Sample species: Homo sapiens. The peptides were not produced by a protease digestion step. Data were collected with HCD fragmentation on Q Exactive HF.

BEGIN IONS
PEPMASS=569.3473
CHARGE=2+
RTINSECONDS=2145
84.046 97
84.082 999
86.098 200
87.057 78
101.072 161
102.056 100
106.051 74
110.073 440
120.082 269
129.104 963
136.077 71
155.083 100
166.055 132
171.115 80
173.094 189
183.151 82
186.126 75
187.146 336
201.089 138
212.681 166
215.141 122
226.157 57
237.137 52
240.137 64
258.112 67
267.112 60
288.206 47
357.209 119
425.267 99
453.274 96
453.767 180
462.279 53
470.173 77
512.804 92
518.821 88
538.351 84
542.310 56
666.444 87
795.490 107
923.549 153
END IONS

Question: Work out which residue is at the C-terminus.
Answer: Residue: leucine or isoleucine (L/I).

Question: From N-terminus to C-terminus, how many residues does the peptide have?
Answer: 9 residues.

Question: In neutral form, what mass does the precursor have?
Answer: The value is 1136.680 Da, the product of (m/z − 1.00728) and 2.

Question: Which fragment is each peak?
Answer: E-H2O immonium at 84.046; K-NH3 immonium at 84.082; L/I immonium at 86.098; Q immonium at 101.072; E immonium at 102.056; H immonium at 110.073; a2 at 187.146; b2 at 215.141; y2 at 288.206; y3 at 425.267; y7-H2O++ at 453.274; y7-NH3++ at 453.767; y7++ at 462.279; y8++ at 518.821; y4 at 538.351; y5 at 666.444; y6 at 795.490; y7 at 923.549

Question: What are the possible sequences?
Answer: TLQEKIHRL (very strong, 99%)

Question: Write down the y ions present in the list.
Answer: y2, y3, y4, y5, y6, y7 and y8.